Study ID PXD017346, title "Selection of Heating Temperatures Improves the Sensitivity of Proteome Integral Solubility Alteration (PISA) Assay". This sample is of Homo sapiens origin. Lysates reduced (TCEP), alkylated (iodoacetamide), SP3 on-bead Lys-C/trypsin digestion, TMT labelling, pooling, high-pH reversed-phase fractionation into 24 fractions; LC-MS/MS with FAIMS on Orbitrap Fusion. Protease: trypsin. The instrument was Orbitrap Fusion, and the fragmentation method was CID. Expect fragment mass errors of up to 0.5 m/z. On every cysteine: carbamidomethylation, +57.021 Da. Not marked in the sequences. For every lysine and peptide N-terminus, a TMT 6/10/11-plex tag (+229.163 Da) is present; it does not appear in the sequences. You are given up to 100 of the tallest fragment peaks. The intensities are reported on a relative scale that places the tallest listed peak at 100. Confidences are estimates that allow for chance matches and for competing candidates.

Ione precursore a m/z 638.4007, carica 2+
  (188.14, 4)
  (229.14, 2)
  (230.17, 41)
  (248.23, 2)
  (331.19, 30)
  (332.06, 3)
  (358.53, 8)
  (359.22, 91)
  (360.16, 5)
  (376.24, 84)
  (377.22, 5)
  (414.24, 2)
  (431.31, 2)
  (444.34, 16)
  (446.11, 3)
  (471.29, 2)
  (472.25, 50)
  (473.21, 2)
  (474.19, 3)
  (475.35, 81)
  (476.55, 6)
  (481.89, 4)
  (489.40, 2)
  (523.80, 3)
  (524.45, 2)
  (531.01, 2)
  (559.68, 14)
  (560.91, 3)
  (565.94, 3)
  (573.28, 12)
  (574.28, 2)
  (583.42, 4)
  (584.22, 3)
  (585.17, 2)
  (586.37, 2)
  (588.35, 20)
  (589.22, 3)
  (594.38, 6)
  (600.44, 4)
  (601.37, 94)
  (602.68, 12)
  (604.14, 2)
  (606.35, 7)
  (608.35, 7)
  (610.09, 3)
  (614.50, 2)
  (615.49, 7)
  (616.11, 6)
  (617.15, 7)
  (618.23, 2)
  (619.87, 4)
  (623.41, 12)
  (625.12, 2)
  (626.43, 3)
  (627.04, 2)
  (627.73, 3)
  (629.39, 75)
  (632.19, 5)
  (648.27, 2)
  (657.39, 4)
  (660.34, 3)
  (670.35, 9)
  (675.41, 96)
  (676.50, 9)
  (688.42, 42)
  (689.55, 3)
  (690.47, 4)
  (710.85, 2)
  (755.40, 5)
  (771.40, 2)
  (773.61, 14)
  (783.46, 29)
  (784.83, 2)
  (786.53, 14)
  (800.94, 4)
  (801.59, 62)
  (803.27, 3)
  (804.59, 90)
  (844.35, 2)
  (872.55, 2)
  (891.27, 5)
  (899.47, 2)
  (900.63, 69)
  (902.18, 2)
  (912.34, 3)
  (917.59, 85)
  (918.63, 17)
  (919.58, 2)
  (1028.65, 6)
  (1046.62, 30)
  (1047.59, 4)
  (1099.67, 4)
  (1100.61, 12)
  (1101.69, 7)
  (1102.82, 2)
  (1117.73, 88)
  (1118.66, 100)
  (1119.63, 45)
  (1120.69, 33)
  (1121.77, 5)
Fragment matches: 376.24 y1 | 475.35 y2 | 588.35 y3 | 675.41 y4 | 804.59 y5 | 917.59 y6 | 359.22 b1 | 472.25 b2 | 601.37 b3 | 688.42 b4 | 801.59 b5 | 900.63 b6 | 657.39 y4-18 | 786.53 y5-18 | 583.42 b3-18 | 670.35 b4-18 | 783.46 b5-18 | 331.19 a1 | 444.34 a2 | 573.28 a3 | 660.34 a4 | 872.55 a6 | 629.39 p-18(2+) | 360.16 b1 M+1 | 377.22 y1 M+1 | 473.21 b2 M+1 | 589.22 y3 M+1 | 676.50 y4 M+1 | 689.55 b4 M+1 | 918.63 y6 M+1
ID: EIESIVK, probability 0.98
Mods: only the fixed ones
Monoisotopic mass: 1274.7851 Da
Bonds covered: 6 of 6
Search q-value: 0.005
Order taken from the database: none